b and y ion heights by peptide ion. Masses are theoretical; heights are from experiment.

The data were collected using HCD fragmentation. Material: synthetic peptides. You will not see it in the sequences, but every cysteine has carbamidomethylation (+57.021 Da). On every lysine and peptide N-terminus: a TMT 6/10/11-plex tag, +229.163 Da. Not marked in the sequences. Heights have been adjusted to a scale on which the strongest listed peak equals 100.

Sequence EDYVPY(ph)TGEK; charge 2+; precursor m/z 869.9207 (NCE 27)
359.213[15] "b1"
376.276[24] "y1"
474.240[58] "b2"
502.239[3] "y6^2+"
505.318[4] "y2"
562.340[8] "y3"
637.303[40] "b3"
663.387[5] "y4"
736.371[100] "b4"
833.424[1] "b5"
1003.470[71] "y6"
1076.454[2] "b6"
1102.538[11] "y7"
1265.602[11] "y8"
1363.566[3] "b9"
1380.629[3] "y9"

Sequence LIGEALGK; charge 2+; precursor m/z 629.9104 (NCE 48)
343.254[100] "b1"
376.276[19] "y1"
433.297[43] "y2"
456.338[29] "b2"
513.360[14] "b3"
546.381[20] "y3"
617.418[15] "y4"
642.402[53] "b4"
713.440[28] "b5"
803.482[18] "y6"
916.567[10] "y7"

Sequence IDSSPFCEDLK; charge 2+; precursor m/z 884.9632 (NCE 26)
343.254[37] "b1"
376.276[31] "y1"
458.281[74] "b2"
489.360[100] "y2"
545.313[19] "b3"
604.387[18] "y3"
612.810[2] "y8^2+"
632.345[47] "b4"
733.429[8] "y4"
893.460[9] "y5"
1036.497[4] "b7"
1040.528[3] "y6"
1137.581[49] "y7"
1165.540[12] "b8"
1224.613[13] "y8"
1280.567[73] "b9"
1311.645[50] "y9"
1393.651[14] "b10"
1426.672[26] "y10"

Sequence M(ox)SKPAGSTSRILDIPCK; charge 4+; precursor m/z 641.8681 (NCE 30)
317.183[20] "y3^2+"
411.251[20] "b3^2+"
607.010[100] "b13^3+"
633.359[40] "y3"
644.704[10] "b14^3+"
701.078[10] "y15^3+"
730.089[10] "y16^3+"
746.443[50] "y4"
872.485[20] "y14^2+"

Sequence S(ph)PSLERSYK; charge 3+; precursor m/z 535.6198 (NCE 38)
270.173[2] "y2^2+"
376.276[28] "y1"
391.740[25] "y4^2+"
397.169[36] "b1"
456.261[9] "y5^2+"
490.244[4] "b6^2+"
512.803[9] "y6^2+"
539.339[20] "y2"
556.319[5] "y7^2+"
581.253[1] "b3"
604.845[100] "y8^2+"
626.371[24] "y3"
694.337[2] "b4"
823.380[2] "b5"

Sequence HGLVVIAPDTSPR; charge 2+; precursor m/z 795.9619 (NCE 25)
175.119[7] "y1"
272.172[7] "y2"
367.229[41] "b1"
424.251[13] "b2"
460.251[100] "y4"
537.335[27] "b3"
636.403[30] "b4"
672.331[16] "y6"
735.471[26] "b5"
743.368[18] "y7"
848.556[27] "b6"
856.452[16] "y8"
919.593[23] "b7"
955.521[18] "y9"
1054.589[17] "y10"
1131.672[34] "b9"
1167.673[7] "y11"
1224.695[19] "y12"

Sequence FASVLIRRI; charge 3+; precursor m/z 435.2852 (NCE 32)
132.102[1] "y1"
222.656[3] "y3^2+"
279.198[8] "y4^2+"
288.203[9] "y2"
335.740[2] "y5^2+"
377.239[11] "b1"
385.274[2] "y6^2+"
428.790[3] "y7^2+"
444.304[6] "y3"
448.276[28] "b2"
464.309[13] "y8^2+"
508.826[17] "b7^2+"
535.308[100] "b3"
557.388[5] "y4"
586.877[2] "b8^2+"
634.376[59] "b4"
670.472[3] "y5"
747.460[11] "b5"
856.573[1] "y7"
860.544[2] "b6"
927.610[1] "y8"

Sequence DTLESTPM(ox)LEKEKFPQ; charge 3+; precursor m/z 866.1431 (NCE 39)
147.076[25] "y1"
244.129[72] "y2"
345.197[100] "b1"
391.198[10] "y3"
446.245[68] "b2"
559.329[54] "b3"
617.882[12] "y6^2+"
682.403[4] "y7^2+"
688.371[72] "b4"
738.945[6] "y8^2+"
748.456[17] "y4"
775.404[39] "b5"
812.463[2] "y9^2+"
860.466[5] "b11^2+"
876.451[31] "b6"
1234.756[4] "y6"

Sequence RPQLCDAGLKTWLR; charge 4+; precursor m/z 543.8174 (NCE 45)
175.119[100] "y1"
193.639[6] "b1^2+"
288.203[9] "y2"
306.195[5] "b3^2+"
362.737[4] "b4^2+"
442.752[5] "b5^2+"
466.798[3] "y5^2+"
474.282[7] "y3"
483.324[33] "b2"
500.266[65] "b6^2+"
523.340[4] "y6^2+"
533.313[23] "b10^3+"
535.784[7] "b7^2+"
551.850[10] "y7^2+"
564.295[34] "b8^2+"
566.996[11] "b11^3+"
575.330[18] "y4"
587.369[26] "y8^2+"
620.837[7] "b9^2+"
644.882[9] "y9^2+"
724.898[6] "y10^2+"
781.440[7] "y11^2+"
799.466[4] "b10^2+"
999.524[13] "b6"
1127.583[7] "b8"
1240.667[4] "b9"

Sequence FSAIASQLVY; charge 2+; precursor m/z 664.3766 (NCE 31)
182.081[6] "y1"
281.150[10] "y2"
377.239[6] "b1"
394.234[1] "y3"
464.271[2] "b2"
535.308[25] "b3"
648.392[76] "b4"
719.429[69] "b5"
806.461[20] "b6"
934.520[100] "b7"
1047.604[33] "b8"
1146.672[2] "b9"